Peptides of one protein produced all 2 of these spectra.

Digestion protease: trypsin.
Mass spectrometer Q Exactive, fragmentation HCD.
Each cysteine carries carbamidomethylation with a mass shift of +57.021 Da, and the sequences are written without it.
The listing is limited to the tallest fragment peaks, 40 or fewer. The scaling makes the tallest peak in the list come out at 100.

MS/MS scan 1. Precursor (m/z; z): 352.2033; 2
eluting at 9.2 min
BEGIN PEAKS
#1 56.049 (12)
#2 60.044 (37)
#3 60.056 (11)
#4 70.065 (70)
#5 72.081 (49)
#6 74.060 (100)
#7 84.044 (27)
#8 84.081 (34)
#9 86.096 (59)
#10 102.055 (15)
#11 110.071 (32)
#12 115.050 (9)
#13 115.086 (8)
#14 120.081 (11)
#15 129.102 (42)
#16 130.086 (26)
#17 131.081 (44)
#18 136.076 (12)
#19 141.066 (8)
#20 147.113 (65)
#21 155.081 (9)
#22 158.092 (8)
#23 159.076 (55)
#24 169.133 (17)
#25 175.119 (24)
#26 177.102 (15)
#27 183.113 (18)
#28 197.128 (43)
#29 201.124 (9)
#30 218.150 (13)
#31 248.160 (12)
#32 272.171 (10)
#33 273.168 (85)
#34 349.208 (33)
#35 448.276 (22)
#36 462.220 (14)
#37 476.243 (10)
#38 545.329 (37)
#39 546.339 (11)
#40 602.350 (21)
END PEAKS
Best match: TGPVTTK
Confidence: 0.99
Close rivals: none found
Peak assignments:
  70.065 immonium P
  72.081 immonium V
  74.060 a1
  84.081 immonium K-NH3
  129.102 y1-H2O
  130.086 y1-NH3
  131.081 a2
  141.066 b2-H2O
  147.113 y1
  155.081 internal-GP
  159.076 b2
  169.133 internal-PV-CO
  183.113 internal-VT-H2O
  197.128 internal-PV
  201.124 internal-VT
  248.160 y2
  273.168 y5^2+
  349.208 y3
  448.276 y4
  545.329 y5
  602.350 y6

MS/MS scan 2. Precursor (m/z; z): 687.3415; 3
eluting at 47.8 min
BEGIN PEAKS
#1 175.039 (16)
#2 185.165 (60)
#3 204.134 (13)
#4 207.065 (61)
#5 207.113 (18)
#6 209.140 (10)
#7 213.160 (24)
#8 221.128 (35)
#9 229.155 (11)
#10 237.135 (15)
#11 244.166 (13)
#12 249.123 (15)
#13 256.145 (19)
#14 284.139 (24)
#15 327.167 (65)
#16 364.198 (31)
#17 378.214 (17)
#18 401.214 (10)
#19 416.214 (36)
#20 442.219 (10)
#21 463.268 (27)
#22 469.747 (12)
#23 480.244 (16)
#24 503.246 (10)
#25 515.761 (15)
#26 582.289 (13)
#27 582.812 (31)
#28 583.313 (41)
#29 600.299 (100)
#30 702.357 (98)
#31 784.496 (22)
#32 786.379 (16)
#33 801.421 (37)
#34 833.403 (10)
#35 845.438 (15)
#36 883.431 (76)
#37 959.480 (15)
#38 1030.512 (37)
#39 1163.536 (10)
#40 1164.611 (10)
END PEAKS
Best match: KLTTTGENNAFPWPSPDGK
Confidence: 0.99
Close rivals: none found
Peak assignments:
  204.134 y2
  416.214 y4
  442.219 y8^2+
  480.244 b9^2+
  503.246 y5
  515.761 b10^2+
  582.289 y6-H2O
  600.299 y6
  786.379 y7
  845.438 b8
  883.431 y8
  959.480 b9
  1030.512 b10

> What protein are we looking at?
(thale cress) hypothetical protein (At1g21670, A0A178WNC1, Arabidopsis thaliana).

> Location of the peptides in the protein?
TGPVTTK (282-288), KLTTTGENNAFPWPSPDGK (484-502).

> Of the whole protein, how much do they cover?
4% coverage, from 26 of 703 residues.